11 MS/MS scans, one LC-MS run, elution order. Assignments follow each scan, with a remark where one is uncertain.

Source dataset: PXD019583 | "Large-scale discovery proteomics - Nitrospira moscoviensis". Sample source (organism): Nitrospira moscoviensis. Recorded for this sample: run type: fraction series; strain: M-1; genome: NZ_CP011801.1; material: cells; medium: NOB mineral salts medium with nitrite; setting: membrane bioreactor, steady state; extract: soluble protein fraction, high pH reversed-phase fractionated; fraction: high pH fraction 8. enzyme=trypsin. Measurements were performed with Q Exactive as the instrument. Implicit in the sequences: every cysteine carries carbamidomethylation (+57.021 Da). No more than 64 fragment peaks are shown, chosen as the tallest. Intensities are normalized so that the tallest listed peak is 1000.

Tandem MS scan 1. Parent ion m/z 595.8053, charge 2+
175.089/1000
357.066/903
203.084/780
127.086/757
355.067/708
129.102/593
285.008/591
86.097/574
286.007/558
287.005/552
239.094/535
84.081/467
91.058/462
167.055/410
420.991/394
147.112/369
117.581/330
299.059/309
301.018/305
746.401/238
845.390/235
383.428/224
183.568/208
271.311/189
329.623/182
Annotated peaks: 147.112: y1 +K; 746.401: y6; 203.084: b2 +AM; 129.102: y1-H2O; 175.089: a2; 84.081: Imm-K-NH3; 86.097: Imm-L/I
Peptide matches:
#1 AMLEKEDNLK (0.90)
Chemical formula: C50H87N13O18S | Precursor mass error: -4.4 ppm

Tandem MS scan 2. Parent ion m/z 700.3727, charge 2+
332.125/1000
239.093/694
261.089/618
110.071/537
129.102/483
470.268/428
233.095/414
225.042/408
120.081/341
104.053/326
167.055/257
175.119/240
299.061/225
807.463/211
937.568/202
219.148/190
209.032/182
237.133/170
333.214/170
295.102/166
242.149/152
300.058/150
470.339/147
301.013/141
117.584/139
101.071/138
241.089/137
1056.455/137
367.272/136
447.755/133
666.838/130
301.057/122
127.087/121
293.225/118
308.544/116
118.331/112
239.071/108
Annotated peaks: 333.214: y3 +VSK; 470.268: y4 +H; 937.568: y8; 261.089: b2 +ME; 332.125: b3 +A; 129.102: y1-H2O; 807.463: y7-NH3; 233.095: a2; 237.133: HV internal; 242.149: IQ internal; 101.071: Imm-Q; 104.053: Imm-M; 110.071: Imm-H
Peptide matches:
#1 MEAMIQLIHVSK (0.90)
Chemical formula: C61H106N16O17S2 | Precursor mass error: -3.9 ppm

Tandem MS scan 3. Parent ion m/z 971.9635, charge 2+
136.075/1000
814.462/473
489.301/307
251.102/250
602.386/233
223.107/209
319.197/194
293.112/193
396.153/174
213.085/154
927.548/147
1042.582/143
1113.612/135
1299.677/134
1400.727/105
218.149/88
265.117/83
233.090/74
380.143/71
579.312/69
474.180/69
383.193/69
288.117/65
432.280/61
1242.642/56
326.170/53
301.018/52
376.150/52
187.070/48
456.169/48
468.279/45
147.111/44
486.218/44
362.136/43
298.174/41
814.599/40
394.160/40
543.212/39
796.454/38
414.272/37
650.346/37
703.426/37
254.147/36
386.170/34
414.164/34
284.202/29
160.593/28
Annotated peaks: 147.111: y1 +K; 218.149: y2 +A; 319.197: y3 +T; 432.280: y4 +L; 489.301: y5 +G; 602.386: y6 +I; 814.462: y8 +PD; 927.548: y9 +L; 1042.582: y10 +D; 1113.612: y11 +A; 1242.642: y12 +E; 1299.677: y13 +G; 650.346: y13++; 1400.727: y14 +T; 251.102: b2 +YS; 414.164: b3 +Y; 543.212: b4 +E; 414.272: y4-H2O; 796.454: y8-H2O; 233.090: b2-H2O; 396.153: b3-H2O; 223.107: a2; 386.170: a3; 187.070: GE internal; 213.085: PD internal; 265.117: YE-CO internal; 288.117: ETG internal; 293.112: YE internal; 326.170: DLP internal; 362.136: SYE-H2O internal; 376.150: YET-H2O internal; 380.143: SYE internal; 383.193: PDIG internal; 394.160: YET internal; 136.075: Imm-Y
Peptide matches:
#1 YSYETGEADLPDIGLTAK (0.99)
Chemical formula: C86H131N19O32 | Precursor mass error: -4.3 ppm

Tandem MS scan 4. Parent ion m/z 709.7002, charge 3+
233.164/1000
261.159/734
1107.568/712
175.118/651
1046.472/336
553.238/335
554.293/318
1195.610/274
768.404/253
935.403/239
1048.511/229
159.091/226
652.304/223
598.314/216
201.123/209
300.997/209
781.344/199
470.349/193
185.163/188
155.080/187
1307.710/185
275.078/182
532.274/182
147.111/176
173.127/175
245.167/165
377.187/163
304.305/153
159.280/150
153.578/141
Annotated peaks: 175.118: y1 +R; 532.274: y4 +DIE; 768.404: y6 +HV; 1107.568: y9 +PEI; 554.293: y9++; 1307.710: y11 +LS; 261.159: b2 +LF; 233.164: a2; 173.127: LS-CO internal; 201.123: LS internal; 275.078: NC internal
Peptide matches:
#1 LFINCATLSPEIHVDIER (0.90)
Chemical formula: C94H151N25O29S | Precursor mass error: -2.0 ppm

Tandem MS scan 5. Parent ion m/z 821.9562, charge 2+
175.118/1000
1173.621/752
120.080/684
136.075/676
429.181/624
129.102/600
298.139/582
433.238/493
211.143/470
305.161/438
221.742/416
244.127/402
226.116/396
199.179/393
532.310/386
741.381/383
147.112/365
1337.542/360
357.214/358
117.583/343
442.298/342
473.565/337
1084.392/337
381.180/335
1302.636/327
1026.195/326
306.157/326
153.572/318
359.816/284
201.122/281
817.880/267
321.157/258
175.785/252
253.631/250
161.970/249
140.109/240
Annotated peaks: 147.112: y1 +K; 433.238: y4 +TQG; 532.310: y5 +V; 1173.621: y11; 201.122: b2 +LS; 357.214: b4 +VG; 129.102: y1-H2O
Peptide matches:
#1 LSVGLPTGWTVVTQGK (0.90)
Chemical formula: C75H123N19O22 | Precursor mass error: -6.8 ppm

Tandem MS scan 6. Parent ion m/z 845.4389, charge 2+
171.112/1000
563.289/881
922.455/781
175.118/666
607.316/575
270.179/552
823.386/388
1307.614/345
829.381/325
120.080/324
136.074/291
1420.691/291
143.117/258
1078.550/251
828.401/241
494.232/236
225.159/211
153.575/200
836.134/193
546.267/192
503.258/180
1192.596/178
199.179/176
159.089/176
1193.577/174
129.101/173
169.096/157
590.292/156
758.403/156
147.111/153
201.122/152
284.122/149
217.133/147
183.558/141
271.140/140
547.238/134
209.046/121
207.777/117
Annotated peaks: 175.118: y1 +R; 494.232: y4 +FGD; 607.316: y5 +L; 823.386: y7 +TD; 922.455: y8 +V; 1078.550: y10 +GV; 1192.596: y11 +N; 1307.614: y12 +D; 1420.691: y13 +L; 171.112: b2 +VA; 270.179: b3 +V; 590.292: y5-NH3; 143.117: a2; 201.122: VT internal; 271.140: NGV internal; 120.080: Imm-F
Peptide matches:
#1 VAVLDNGVVTDLFGDR (0.99)
Chemical formula: C74H120N20O25 | Precursor mass error: -6.0 ppm

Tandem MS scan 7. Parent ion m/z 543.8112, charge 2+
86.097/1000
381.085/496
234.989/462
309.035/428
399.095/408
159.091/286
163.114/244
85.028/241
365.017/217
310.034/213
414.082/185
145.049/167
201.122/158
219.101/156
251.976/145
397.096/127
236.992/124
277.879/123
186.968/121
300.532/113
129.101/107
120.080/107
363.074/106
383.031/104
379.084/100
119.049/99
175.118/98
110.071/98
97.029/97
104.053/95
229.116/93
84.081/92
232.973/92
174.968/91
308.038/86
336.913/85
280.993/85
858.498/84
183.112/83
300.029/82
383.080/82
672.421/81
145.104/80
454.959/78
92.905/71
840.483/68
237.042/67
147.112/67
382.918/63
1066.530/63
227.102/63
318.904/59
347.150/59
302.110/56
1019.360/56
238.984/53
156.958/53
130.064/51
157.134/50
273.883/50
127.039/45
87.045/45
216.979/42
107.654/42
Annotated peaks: 147.112: y1 +K; 672.421: y6; 858.498: y7 +W; 229.116: b2 +LD; 129.101: y1-H2O; 840.483: y7-H2O; 201.122: a2; 84.081: Imm-K-NH3; 86.097: Imm-L/I; 159.091: Imm-W
Peptide matches:
#1 LDWLLDALK (0.85)
Chemical formula: C52H83N11O14 | Precursor mass error: -3.9 ppm

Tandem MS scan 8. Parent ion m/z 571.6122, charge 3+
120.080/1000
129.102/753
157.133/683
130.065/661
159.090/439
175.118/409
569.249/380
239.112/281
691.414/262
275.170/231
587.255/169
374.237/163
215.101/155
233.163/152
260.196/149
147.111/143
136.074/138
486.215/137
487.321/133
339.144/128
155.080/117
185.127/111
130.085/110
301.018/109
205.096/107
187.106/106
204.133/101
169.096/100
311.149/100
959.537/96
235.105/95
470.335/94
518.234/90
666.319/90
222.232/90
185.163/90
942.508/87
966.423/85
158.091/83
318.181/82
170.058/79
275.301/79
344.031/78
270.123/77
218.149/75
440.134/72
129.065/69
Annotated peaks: 147.111: y1 +K; 218.149: y2 +A; 275.170: y3 +G; 374.237: y4 +V; 487.321: y5 +L; 691.414: y7 +GF; 215.101: b2 +VD; 129.102: y1-H2O; 130.085: y1-NH3; 187.106: a2; 318.181: GFL internal; 120.080: Imm-F; 159.090: Imm-W
Peptide matches:
#1 VDDWNASSFGFLVGAK (0.90)
Chemical formula: C79H113N19O24 | Precursor mass error: -3.4 ppm

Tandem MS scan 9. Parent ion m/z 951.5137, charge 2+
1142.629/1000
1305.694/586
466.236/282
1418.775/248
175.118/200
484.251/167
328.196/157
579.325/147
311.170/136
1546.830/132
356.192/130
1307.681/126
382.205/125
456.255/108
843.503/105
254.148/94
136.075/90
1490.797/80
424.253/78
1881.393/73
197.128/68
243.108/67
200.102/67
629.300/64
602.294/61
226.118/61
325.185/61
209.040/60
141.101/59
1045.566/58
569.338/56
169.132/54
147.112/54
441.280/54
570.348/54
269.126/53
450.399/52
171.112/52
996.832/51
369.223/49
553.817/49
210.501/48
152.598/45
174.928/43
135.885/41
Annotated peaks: 175.118: y1 +R; 843.503: y8; 1045.566: y10 +AM; 1142.629: y11 +P; 1305.694: y12 +Y; 1418.775: y13 +I; 1546.830: y15 +GA; 243.108: b4; 356.192: b5 +L; 484.251: b7 +GA; 441.280: y4-NH3; 466.236: b7-H2O; 579.325: b8-H2O; 328.196: a5; 456.255: a7; 171.112: GL internal; 136.075: Imm-Y
Peptide matches:
#1 GAGGLGAIYPAMANSIVALR (0.90)
Chemical formula: C84H140N24O24S | Precursor mass error: -3.4 ppm

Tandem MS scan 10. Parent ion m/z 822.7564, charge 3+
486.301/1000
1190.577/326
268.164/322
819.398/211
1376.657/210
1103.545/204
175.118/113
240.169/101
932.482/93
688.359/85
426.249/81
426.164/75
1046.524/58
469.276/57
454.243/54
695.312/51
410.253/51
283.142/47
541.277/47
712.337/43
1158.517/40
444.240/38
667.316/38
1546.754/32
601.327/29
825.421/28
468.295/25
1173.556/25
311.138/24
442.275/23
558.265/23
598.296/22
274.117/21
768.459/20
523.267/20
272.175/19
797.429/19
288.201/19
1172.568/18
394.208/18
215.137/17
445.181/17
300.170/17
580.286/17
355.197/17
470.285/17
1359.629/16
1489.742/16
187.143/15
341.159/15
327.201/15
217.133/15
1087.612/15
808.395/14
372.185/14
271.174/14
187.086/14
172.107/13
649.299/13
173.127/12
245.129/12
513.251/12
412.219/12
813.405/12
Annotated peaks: 444.240: y4; 768.459: y7 +PVK; 1087.612: y10 +FTA; 311.138: b2 +YF; 426.164: b3 +D; 327.201: y6-H2O++; 283.142: a2
Peptide matches:
#1 YFDLPAPSPFMLFTAPVKPEAK (0.60)

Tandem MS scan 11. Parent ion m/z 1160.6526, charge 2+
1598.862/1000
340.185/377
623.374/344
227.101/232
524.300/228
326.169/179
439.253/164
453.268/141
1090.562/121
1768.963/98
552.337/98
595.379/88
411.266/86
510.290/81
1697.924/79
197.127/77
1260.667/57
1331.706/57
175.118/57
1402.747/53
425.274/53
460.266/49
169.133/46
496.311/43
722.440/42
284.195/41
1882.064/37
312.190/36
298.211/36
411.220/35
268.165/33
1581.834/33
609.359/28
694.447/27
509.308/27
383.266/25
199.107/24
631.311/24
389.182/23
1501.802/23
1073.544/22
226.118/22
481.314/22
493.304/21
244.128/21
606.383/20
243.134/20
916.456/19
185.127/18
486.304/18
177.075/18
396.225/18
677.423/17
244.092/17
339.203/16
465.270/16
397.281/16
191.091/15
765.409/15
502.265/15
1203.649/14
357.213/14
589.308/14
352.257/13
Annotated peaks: 175.118: y1 +R; 460.266: y3 +WV; 589.308: y4 +E; 1090.562: y8; 1203.649: y9 +L; 1260.667: y10 +G; 1331.706: y11 +A; 1402.747: y12 +A; 1501.802: y13 +V; 1598.862: y14 +P; 1697.924: y15 +V; 1768.963: y16 +A; 1882.064: y17 +I; 197.127: b2 +VP; 326.169: b3 +E; 439.253: b4 +I; 552.337: b5 +I; 623.374: b6 +A; 722.440: b7 +V; 1073.544: y8-NH3; 1581.834: y14-NH3; 169.133: a2; 595.379: a6; 694.447: a7; 185.127: IA internal; 199.107: PE-CO internal; 226.118: PQ internal; 227.101: PE internal; 243.134: EI internal; 268.165: AVP internal; 284.195: IAV internal; 298.211: IIA internal; 339.203: LPQ internal; 340.185: PEI internal; 389.182: PQY internal; 396.225: GLPQ internal; 397.281: IIAV internal; 453.268: PEII internal; 502.265: LPQY internal; 509.308: PVAAGL internal
Peptide matches:
#1 VPEIIAVPVAAGLPQYLEWVR (0.99)
Chemical formula: C111H174N26O28 | Precursor mass error: -3.6 ppm